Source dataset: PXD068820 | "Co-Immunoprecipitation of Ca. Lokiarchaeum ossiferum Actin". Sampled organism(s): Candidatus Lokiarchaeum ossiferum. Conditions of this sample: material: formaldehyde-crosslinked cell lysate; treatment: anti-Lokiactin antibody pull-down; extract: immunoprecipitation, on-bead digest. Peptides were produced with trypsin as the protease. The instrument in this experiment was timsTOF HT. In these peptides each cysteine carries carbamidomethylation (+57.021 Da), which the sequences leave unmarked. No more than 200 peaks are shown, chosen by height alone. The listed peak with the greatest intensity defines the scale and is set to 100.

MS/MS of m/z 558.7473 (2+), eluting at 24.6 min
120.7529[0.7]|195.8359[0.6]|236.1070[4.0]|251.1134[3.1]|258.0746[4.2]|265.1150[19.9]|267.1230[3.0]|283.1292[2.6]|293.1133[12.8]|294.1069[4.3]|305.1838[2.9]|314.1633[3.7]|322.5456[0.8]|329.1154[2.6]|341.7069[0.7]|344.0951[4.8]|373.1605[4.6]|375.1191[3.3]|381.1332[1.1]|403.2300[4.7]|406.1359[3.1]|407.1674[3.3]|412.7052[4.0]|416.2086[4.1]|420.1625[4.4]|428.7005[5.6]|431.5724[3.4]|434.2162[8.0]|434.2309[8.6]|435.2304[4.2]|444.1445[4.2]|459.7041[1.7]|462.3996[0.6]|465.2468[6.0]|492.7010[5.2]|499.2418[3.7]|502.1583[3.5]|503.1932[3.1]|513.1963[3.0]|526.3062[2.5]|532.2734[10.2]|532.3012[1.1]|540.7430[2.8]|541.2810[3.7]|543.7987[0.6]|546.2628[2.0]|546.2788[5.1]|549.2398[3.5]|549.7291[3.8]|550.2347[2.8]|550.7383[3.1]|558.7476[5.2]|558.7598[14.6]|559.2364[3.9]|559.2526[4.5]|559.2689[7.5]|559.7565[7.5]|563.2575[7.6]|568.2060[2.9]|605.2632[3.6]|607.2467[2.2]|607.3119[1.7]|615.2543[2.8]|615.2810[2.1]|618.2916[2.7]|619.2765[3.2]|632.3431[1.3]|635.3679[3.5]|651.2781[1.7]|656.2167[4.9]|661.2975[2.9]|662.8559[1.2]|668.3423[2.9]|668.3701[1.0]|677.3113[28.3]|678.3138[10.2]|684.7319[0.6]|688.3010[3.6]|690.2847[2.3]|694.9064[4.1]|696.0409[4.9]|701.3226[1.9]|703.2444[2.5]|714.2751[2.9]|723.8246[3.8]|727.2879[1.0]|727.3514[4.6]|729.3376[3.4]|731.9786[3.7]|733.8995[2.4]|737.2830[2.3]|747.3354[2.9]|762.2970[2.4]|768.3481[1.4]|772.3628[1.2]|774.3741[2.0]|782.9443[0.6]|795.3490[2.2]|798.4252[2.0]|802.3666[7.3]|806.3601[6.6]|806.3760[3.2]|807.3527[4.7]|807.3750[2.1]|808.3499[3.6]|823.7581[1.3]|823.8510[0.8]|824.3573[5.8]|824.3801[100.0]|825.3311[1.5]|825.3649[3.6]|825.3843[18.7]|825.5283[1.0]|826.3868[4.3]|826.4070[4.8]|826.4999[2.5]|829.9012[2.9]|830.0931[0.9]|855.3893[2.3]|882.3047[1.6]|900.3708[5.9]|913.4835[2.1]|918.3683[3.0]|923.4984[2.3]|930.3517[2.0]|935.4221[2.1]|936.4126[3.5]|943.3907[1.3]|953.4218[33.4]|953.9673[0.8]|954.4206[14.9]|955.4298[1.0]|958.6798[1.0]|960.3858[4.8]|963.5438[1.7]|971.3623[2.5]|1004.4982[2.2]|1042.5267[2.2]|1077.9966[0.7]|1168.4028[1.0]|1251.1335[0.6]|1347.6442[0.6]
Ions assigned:
y7: 824.3801
y8: 953.4218
y6: 677.3113
y7 13C: 825.3843
y8 13C: 954.4206
b2: 293.1133
y6 13C: 678.3138
parent++: 558.7476
y7-NH3: 807.3527
parent++ 13C: 559.2526
y7 13C2: 826.3868
y7-NH3 13C: 808.3499
y7-H2O: 806.3760
y3: 305.1838
y7-H2O 13C: 807.3750
y8 13C2: 955.4298
Proposed sequence: YEFNEESAK
Conf.: 99%
Not ruled out: nothing close
Modifications: none
Chemical formula: C49H69N11O19
Precursor mass error: +2.6 ppm
Residues the ladder does not order: N4-E6, S7-K9